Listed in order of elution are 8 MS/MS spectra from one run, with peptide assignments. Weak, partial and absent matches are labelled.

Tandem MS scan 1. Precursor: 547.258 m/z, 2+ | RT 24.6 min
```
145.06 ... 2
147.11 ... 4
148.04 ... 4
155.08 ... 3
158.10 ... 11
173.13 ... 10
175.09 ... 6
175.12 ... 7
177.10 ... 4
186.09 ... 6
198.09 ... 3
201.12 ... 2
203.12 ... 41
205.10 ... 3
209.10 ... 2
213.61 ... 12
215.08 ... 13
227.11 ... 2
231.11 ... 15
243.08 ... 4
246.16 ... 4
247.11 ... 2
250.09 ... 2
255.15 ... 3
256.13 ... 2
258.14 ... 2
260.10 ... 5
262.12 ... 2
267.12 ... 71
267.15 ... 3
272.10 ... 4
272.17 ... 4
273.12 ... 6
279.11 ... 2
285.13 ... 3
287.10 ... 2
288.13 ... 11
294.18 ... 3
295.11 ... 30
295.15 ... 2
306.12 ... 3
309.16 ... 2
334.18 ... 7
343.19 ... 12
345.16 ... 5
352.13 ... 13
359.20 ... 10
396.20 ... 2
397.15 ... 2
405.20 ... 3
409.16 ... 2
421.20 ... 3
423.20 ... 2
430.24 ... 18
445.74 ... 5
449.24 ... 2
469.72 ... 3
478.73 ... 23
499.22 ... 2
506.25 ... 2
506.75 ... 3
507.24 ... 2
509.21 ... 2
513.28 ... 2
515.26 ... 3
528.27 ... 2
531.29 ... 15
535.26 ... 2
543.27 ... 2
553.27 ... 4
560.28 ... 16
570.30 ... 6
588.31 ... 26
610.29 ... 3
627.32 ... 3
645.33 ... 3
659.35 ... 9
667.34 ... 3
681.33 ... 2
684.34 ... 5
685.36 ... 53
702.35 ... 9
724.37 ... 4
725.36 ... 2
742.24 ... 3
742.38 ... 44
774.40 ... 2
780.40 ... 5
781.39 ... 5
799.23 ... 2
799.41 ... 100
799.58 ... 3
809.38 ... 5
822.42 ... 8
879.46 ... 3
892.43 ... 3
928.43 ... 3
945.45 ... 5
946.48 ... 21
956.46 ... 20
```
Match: M(+15.99)FGGPGTASRP (99%)
Chemical formula: C46H72N14O15S | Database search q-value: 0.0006
Fragment matches:
155.08,GP internal
177.10,FG-CO internal
205.10,FG internal
231.11,b2-CH4SO
255.15,y2-NH3
256.13,PGT internal
262.12,FGG internal
267.12,a2
272.17,y2
288.13,b3-CH4SO
295.11,b2
334.18,y7-H2O++
343.19,y7++
345.16,b4-CH4SO
352.13,b3
359.20,y3
409.16,b4
430.24,y4
513.28,y5-H2O
515.26,precursor-CH4SO++
531.29,y5
570.30,y6-H2O
588.31,y6
685.36,y7
724.37,y8-H2O
725.36,y8-NH3
742.38,y8
781.39,y9-H2O
799.41,y9
946.48,y10

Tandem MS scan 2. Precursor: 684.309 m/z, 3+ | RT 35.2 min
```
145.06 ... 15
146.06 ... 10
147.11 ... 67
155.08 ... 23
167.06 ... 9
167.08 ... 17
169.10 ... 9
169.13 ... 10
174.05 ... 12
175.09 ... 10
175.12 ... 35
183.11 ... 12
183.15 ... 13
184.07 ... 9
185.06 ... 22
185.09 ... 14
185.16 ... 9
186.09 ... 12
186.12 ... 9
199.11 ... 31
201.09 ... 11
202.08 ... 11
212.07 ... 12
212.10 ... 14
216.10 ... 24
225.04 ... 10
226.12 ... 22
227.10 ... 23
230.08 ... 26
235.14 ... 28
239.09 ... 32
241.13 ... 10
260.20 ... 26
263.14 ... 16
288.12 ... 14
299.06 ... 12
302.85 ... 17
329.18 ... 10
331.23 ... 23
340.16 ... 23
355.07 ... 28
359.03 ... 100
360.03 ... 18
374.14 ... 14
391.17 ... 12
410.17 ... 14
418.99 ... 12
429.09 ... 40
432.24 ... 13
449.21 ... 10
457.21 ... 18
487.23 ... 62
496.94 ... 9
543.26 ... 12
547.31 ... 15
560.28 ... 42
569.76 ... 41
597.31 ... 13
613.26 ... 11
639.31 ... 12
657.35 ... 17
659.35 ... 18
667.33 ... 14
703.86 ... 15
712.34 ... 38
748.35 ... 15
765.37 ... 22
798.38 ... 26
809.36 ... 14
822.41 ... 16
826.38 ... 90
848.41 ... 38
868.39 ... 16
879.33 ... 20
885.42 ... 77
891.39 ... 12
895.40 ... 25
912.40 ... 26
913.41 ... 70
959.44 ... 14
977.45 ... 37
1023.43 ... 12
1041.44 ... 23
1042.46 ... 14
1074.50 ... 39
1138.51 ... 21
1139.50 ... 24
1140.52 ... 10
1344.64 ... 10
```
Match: DNTRPGANSPEM(+15.99)W(+31.99)SEAIK (90%)
Chemical formula: C84H131N25O33S | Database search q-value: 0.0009
Fragment matches:
147.11,y1
202.08,a2
212.07,b2-H2O
226.12,PGA internal
230.08,b2
260.20,y2
288.12,SEA internal
331.23,y3
340.16,PGAN internal
374.14,PEM(+15.99) internal
457.21,b9++
487.23,b4
547.31,y5
569.76,y9++
712.34,b7
748.35,y6-NH3
765.37,y6
798.38,a8
809.36,b8-NH3
826.38,b8
848.41,y7-CH4SO
885.42,a9
895.40,b9-H2O
912.40,y7
913.41,b9
959.44,y17-H2O++
1023.43,y8-H2O
1041.44,y8
1138.51,y9
1139.50,b11

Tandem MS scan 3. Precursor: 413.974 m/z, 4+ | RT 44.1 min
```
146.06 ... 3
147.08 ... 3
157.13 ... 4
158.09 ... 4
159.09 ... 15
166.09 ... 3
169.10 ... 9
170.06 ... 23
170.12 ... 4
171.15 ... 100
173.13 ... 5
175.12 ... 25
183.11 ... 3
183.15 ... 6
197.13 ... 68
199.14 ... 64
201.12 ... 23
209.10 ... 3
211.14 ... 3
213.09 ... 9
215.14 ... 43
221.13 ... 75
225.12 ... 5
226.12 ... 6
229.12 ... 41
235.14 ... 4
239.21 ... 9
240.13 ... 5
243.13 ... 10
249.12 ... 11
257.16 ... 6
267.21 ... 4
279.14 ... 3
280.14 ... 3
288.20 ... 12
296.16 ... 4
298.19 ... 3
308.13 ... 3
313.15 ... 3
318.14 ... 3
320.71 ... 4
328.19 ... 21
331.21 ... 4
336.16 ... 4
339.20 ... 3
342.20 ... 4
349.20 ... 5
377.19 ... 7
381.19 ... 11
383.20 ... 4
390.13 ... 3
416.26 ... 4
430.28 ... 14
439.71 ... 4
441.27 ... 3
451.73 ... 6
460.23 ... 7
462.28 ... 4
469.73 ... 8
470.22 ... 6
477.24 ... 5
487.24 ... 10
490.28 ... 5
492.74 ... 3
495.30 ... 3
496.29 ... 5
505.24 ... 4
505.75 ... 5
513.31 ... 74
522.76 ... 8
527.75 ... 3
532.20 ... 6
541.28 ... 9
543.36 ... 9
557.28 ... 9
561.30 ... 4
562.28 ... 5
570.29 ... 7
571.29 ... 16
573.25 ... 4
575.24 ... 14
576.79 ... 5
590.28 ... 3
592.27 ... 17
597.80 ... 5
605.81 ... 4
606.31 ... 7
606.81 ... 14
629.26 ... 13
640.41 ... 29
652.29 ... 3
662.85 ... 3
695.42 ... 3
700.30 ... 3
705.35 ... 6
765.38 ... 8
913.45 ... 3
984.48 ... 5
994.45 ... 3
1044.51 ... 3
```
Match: VVEIAPAAHLDPQLR and an aluminium ion in place of three protons (+23.958 Da), position not fixed by the fragments (90%)
Fragment matches:
158.09,y1-NH3
171.15,a2
175.12,y1
199.14,b2
240.13,APA internal
257.16,y4++
280.14,AAH internal
288.20,y2
318.14,y5-NH3++
328.19,b3
339.20,PQL internal
342.20,VEI internal
377.19,PAAH internal
381.19,y10+++
383.20,y6++
390.13,HLD(+23.96) internal
416.26,y3
441.27,b4
451.73,y7++
487.24,y8++
490.28,PAAHL internal
495.30,y4-H2O
513.31,y4
522.76,y9++
562.28,y10-H2O++
571.29,y10++
597.80,y11-H2O++
606.81,y11++
629.26,PAAHLD(+23.96) internal
765.38,y6
1044.51,y9

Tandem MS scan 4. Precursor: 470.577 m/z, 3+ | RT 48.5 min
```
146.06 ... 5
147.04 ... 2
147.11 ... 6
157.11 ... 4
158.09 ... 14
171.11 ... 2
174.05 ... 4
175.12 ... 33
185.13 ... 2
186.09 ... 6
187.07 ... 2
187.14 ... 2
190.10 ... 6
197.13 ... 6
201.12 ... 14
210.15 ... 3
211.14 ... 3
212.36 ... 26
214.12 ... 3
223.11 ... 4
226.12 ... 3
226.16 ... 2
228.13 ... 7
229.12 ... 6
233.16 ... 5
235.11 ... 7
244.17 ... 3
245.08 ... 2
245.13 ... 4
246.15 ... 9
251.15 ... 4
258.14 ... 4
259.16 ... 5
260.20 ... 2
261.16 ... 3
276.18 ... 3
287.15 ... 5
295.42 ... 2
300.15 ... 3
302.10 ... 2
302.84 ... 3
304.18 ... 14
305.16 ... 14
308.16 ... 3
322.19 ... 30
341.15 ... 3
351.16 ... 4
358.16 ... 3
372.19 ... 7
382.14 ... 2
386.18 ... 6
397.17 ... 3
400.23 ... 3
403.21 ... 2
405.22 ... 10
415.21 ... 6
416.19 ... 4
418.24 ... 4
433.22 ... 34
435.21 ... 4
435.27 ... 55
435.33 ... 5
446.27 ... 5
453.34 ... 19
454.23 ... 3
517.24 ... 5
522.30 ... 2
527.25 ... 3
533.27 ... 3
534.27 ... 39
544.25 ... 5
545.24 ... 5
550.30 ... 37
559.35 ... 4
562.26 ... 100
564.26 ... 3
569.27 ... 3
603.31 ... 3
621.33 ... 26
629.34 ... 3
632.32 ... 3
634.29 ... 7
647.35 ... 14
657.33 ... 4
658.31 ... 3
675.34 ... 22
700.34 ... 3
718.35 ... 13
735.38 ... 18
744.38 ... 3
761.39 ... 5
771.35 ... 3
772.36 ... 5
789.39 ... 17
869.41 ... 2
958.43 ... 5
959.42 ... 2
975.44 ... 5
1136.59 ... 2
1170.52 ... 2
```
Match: RFEELNADLFR (99%)
Chemical formula: C63H96N18O19 | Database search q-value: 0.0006
Fragment matches:
157.11,y1-H2O
158.09,y1-NH3
175.12,y1
186.09,NA internal
187.07,AD internal
201.12,DL-CO internal
228.13,LN internal
229.12,DL internal
233.16,LF-CO internal
261.16,LF internal
276.18,a2
287.15,b2-NH3
300.15,ADL internal
304.18,b2
305.16,y2-NH3
322.19,y2
405.22,a3
415.21,b3-H2O
416.19,b3-NH3
418.24,y3-NH3
433.22,b3
435.27,y3
533.27,y4-NH3
534.27,a4
544.25,b4-H2O
545.24,b4-NH3
550.30,y4
562.26,b4
621.33,y5
647.35,a5
657.33,b5-H2O
658.31,b5-NH3
675.34,b5
718.35,y6-NH3
735.38,y6
761.39,a6
772.36,b6-NH3
789.39,b6
958.43,b8-NH3
975.44,b8

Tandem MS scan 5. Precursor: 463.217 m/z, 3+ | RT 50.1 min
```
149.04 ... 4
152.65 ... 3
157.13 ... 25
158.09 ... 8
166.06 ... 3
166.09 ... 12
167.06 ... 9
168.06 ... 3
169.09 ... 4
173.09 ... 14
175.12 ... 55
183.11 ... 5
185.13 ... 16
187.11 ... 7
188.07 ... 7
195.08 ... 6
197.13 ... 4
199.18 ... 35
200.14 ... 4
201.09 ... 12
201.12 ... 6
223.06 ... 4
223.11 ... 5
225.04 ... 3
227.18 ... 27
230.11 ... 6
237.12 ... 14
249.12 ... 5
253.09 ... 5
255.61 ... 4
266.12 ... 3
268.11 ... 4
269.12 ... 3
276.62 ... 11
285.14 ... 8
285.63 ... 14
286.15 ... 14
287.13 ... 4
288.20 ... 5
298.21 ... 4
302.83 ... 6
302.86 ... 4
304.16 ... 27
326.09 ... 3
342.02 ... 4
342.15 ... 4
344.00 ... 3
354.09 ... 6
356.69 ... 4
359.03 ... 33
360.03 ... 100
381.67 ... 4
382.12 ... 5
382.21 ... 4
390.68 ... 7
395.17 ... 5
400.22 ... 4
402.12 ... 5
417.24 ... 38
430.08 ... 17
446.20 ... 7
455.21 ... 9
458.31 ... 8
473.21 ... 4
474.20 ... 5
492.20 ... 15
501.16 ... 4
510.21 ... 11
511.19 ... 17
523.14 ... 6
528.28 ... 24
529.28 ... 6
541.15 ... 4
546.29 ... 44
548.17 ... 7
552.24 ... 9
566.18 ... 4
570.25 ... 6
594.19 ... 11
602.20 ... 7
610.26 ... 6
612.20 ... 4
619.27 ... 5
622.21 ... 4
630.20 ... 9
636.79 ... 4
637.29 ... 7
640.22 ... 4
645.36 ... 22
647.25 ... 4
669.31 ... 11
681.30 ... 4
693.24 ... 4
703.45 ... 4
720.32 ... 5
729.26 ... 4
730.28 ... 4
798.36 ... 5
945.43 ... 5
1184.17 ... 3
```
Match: IAEEFEVELER + an aluminium ion in place of three protons (+23.958 Da) (site open) (90%)
Fragment matches:
157.13,a2
158.09,y1-NH3
175.12,y1
185.13,b2
276.62,y4-H2O++
285.63,y4++
286.15,y2-H2O
287.13,y2-NH3
304.16,y2
390.68,y6-H2O++
400.22,y3-NH3
417.24,y3
473.21,y7++
552.24,y4-H2O
570.25,y4
669.31,y5
798.36,y6
945.43,y7

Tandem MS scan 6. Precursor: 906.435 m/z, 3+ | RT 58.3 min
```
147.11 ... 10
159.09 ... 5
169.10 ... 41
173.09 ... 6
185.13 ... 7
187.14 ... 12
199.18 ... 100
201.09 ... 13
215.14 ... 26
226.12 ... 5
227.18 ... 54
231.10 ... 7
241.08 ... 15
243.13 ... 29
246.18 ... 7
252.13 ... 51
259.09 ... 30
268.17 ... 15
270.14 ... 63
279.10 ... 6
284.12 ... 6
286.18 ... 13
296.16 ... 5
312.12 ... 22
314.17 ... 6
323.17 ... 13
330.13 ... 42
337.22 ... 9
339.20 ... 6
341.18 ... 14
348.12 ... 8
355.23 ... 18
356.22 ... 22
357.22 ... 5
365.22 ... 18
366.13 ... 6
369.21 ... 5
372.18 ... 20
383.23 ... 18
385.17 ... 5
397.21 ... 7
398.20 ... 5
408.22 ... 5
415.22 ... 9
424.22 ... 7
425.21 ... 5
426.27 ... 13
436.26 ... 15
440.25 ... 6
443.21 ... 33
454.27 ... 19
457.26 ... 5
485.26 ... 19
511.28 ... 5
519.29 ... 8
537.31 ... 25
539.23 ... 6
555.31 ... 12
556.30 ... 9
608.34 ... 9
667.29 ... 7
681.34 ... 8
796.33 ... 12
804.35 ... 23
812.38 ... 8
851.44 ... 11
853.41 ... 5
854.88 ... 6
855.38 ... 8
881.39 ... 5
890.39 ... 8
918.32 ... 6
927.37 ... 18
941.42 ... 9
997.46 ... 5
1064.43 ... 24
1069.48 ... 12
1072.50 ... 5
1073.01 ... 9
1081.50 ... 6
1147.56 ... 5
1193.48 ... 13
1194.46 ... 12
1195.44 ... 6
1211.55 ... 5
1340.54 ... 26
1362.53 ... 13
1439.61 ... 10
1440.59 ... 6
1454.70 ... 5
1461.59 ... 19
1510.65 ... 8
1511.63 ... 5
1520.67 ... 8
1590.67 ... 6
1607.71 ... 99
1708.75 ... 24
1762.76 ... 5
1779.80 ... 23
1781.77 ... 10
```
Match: IIEEAPATIATPAVFEHMEQC(+119.00)AVK (90%)
Chemical formula: C118H189N29O38S3 | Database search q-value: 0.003
Fragment matches:
147.11,y1
199.18,a2
227.18,b2
246.18,y2
252.13,PAT-H2O internal
268.17,PAV internal
270.14,PAT internal
286.18,ATI internal
312.12,EEA-H2O internal
330.13,EEA internal
341.18,APAT internal
356.22,b3
357.22,ATIA internal
369.21,TPAV internal
372.18,IEE internal
383.23,PATI internal
443.21,IEEA internal
454.27,PATIA internal
457.26,a4
485.26,b4
539.23,y4
555.31,PATIAT internal
556.30,b5
667.29,y5
681.34,PAVFEH internal
796.33,y6
804.35,y13++
854.88,y14++
855.38,y14++ 13C
881.39,y15-H2O++
890.39,y15++
927.37,y7
997.46,y17++
1064.43,y8
1072.50,y19-H2O++
1073.01,y19-NH3++
1081.50,y19++
1193.48,y9
1340.54,y10
1439.61,y11
1510.65,y12
1590.67,y13-NH3
1607.71,y13
1708.75,y14
1762.76,y15-NH3
1779.80,y15

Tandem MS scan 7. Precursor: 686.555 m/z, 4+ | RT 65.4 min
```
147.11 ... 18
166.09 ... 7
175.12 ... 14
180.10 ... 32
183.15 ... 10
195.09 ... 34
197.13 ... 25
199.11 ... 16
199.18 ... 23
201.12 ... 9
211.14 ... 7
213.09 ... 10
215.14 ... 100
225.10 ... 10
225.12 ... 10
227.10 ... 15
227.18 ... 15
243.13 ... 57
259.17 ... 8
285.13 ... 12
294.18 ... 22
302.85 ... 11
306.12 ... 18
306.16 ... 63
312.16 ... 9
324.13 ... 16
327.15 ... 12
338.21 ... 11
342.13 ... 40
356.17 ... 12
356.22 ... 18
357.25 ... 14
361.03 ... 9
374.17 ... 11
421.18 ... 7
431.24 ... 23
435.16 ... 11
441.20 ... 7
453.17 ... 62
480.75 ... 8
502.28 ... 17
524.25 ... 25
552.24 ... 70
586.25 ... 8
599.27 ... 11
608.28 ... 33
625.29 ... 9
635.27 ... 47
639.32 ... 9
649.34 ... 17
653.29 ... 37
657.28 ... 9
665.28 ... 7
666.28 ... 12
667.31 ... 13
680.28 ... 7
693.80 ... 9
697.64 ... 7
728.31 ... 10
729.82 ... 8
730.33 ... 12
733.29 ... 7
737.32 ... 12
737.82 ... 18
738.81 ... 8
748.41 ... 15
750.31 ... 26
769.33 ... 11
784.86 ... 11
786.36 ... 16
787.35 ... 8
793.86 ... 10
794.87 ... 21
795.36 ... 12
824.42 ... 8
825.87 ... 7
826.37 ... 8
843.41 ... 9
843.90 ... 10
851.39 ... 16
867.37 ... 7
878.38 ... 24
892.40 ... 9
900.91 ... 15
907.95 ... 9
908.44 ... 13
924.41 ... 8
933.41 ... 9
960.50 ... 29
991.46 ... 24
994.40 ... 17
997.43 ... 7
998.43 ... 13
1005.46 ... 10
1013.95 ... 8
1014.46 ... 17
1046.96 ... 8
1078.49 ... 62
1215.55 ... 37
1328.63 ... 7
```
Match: no confident match

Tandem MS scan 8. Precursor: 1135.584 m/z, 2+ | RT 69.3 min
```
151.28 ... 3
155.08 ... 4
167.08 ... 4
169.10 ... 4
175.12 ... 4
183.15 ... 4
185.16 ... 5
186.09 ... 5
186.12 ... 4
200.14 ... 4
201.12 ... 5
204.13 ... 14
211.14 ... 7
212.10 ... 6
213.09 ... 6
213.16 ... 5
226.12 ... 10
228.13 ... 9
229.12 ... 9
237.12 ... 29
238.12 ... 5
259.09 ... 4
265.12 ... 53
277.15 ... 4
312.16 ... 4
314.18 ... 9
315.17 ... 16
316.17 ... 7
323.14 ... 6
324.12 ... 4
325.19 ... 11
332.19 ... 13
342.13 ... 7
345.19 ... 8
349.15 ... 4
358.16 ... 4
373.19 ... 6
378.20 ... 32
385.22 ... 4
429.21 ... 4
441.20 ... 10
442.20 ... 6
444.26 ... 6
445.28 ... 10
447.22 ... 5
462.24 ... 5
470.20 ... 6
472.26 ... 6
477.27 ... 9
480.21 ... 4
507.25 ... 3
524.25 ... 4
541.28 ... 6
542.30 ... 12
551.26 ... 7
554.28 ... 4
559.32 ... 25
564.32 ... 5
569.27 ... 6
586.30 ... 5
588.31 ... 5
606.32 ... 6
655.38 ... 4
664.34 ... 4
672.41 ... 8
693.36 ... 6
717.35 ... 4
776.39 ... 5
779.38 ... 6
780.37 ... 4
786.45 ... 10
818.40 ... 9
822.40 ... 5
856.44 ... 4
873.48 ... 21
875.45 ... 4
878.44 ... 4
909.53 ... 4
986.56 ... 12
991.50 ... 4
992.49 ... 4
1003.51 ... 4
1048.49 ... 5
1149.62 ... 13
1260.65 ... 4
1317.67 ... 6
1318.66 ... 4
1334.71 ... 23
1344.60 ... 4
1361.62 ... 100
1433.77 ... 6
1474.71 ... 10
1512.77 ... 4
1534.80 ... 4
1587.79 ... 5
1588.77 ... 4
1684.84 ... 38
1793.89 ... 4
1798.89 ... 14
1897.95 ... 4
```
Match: TYIVEETVGQYLSNINLQGK via the M+1 peak (90%)
Chemical formula: C101H161N25O34
Fragment matches:
185.16,IV-CO internal
186.09,GQ internal
186.12,y2-H2O
200.14,NI-CO internal
201.12,TV internal
204.13,y2
213.16,IV internal
228.13,NI internal
229.12,VE internal
237.12,a2
259.09,EE internal
265.12,b2
277.15,YI internal
314.18,y3-H2O
315.17,y3-NH3
332.19,y3
349.15,GQY internal
358.16,VEE internal
378.20,b3
429.21,SNIN internal
445.28,y4
462.24,GQYL internal
477.27,b4
542.30,y5-NH3
559.32,y5
717.35,b6-H2O
786.45,y7
818.40,b7-H2O
873.48,y8
986.56,y9
992.49,b9
1149.62,y10
1317.67,y12-NH3
1334.71,y12
1433.77,y13

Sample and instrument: This one is from Homo sapiens. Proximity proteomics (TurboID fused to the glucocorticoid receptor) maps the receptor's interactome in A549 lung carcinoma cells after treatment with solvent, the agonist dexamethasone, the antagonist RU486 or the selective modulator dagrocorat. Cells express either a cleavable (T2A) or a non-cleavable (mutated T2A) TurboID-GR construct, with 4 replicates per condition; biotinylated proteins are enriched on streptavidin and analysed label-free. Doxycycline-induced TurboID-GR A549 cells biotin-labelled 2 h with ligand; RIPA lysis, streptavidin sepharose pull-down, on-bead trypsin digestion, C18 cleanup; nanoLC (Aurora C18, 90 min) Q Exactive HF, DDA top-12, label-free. Sample details: strain: A549; material: cells; extract: streptavidin pull-down of biotinylated proteins. Cleaved with trypsin. Setup: Q Exactive HF, HCD.